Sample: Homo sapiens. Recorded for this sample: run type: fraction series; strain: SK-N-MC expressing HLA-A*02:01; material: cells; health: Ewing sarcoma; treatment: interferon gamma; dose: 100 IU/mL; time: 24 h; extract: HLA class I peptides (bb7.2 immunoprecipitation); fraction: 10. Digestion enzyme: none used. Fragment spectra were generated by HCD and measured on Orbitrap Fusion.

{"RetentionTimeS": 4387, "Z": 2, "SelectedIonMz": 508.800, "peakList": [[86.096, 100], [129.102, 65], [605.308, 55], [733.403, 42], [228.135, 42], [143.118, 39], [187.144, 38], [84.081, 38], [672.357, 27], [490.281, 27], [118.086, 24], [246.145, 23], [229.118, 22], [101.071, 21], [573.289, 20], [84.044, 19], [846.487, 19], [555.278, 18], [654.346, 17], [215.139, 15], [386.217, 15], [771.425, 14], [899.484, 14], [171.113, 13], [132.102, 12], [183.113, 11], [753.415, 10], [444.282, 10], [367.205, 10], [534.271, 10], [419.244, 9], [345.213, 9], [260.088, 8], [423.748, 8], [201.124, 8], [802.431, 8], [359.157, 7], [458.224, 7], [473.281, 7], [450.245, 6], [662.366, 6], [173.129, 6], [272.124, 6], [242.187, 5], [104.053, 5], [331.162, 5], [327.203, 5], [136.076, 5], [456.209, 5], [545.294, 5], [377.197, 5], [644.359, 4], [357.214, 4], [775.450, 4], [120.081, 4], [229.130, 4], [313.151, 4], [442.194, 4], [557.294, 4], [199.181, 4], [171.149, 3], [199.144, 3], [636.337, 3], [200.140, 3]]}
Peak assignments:
| m/z | ion |
|---|---|
| 84.08 | immonium K-17 |
| 86.10 | immonium L/I |
| 104.05 | immonium M |
| 143.12 | a2 |
| 171.11 | b2 |
| 229.13 | y2-17 |
| 357.21 | LKD internal |
| 367.21 | y6^2+ |
| 377.20 | y3 |
| 423.75 | y7^2+ |
| 490.28 | y4 |
| 605.31 | y5 |
| 733.40 | y6 |
| 846.49 | y7 |
ID: GLLKDLMRA 99%
Chemical formula: C44H81N13O12S
Theoretical neutral mass: 1015.5848 Da
Share of listed intensity explained: 38%
Source protein: Probable ATP-dependent RNA helicase DDX46 (DDX46, Q7L014)
Position in protein: 634-642
Residues the ladder does not order: G1-L2, M7-A9